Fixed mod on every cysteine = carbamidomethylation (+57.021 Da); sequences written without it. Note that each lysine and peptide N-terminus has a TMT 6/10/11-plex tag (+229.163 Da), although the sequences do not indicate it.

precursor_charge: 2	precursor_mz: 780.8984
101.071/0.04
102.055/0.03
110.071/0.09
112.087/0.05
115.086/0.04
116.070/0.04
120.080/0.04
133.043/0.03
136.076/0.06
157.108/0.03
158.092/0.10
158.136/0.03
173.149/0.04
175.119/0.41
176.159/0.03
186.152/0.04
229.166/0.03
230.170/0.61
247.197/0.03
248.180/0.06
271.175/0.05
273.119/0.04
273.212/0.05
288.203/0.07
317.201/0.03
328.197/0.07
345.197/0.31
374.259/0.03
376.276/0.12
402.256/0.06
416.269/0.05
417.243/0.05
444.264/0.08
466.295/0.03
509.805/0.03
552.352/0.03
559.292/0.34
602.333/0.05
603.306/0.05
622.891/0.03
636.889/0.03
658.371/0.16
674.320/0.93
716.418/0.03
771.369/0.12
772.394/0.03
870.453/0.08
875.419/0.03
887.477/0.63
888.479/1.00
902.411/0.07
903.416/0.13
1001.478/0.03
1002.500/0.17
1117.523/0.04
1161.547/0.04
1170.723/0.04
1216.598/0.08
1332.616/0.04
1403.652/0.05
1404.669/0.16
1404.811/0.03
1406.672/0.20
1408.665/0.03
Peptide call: DVDDPMVSQGLR (prob. 0.99)
Theoretical neutral mass: 1559.7816 Da | Error: +0.4 ppm | Cleavages seen: 9 of 11 | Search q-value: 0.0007 | From protein: Alpha-2-macroglobulin-like protein 1 (A2ML1, A8K2U0) | Measured neutral mass: 1559.782 Da | Stretches of unproven order: S8-G10
Peak identities:
- 101.071: imm Q
- 112.087: imm R-NH3
- 157.108: y1-H2O+
- 158.092: y1-NH3+
- 175.119: y1+
- 230.170: tag ion
- 271.175: y2-NH3+
- 273.119: internal SQG
- 288.203: y2+
- 317.201: a1+
- 328.197: y3-NH3+
- 345.197: b1+
- 416.269: a2+
- 444.264: b2+
- 559.292: b3+
- 674.320: b4+
- 771.369: b5+
- 870.453: y8-NH3+
- 887.477: y8+
- 902.411: b6+
- 1001.478: b7+
- 1002.500: y9+
- 1117.523: y10+
- 1216.598: y11+

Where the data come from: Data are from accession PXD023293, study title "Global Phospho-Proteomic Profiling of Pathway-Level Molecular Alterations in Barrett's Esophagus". The sample under study is from Homo sapiens. Sample conditions: material: esophageal biopsy; multiplexed: Barrett's esophagus, paired adjacent normal and non-Barrett's control biopsies. Digestion of the proteins employed trypsin. Acquisition instrument: Q Exactive HF-X. Where isotope peaks gave a fragment's charge, it was converted to its singly charged m/z.